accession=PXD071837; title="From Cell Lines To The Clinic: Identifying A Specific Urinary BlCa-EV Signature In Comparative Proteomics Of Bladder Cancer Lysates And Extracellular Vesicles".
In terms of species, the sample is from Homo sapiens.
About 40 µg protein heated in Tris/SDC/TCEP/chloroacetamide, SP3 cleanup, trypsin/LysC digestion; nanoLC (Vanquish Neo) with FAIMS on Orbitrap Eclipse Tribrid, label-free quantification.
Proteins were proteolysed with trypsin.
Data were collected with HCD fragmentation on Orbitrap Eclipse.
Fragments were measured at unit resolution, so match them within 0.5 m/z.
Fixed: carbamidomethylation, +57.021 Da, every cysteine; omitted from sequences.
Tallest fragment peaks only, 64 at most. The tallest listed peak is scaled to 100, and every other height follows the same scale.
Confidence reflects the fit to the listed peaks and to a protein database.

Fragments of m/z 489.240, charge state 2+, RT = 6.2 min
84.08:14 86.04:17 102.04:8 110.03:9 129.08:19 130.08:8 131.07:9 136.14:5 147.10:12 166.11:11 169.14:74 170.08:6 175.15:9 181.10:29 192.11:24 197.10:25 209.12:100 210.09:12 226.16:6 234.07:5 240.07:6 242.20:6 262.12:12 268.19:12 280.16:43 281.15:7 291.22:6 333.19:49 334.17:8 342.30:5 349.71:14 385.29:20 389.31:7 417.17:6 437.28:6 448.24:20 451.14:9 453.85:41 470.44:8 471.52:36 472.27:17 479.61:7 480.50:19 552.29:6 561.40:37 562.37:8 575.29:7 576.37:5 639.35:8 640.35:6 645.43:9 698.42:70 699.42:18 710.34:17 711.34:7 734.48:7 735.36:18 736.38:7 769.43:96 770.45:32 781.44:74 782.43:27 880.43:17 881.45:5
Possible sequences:
#1 PVAASTCSGK | 0.99
Molecular formula: C39H68N12O15S
Matched intensity: 28%
Protein match: Protein regulator of cytokinesis 1 (PRC1, O43663)
Protein positions: 525-534
Organism: Homo sapiens
Measured neutral mass: 976.465 Da
Order not fixed by the main ion series: S8-G9
What each peak is: 129.08 = y1-H2O | 147.10 = y1 | 169.14 = a2 | 197.10 = b2 | 240.07 = a3 | 268.19 = b3 | 291.22 = y3 | 451.14 = y4 | 480.50 = precursor-H2O 2+ | 552.29 = y5 | 639.35 = y6 | 710.34 = y7 | 711.34 = y7 isotope | 781.44 = y8 | 782.43 = y8 isotope | 880.43 = y9 | 881.45 = y9 isotope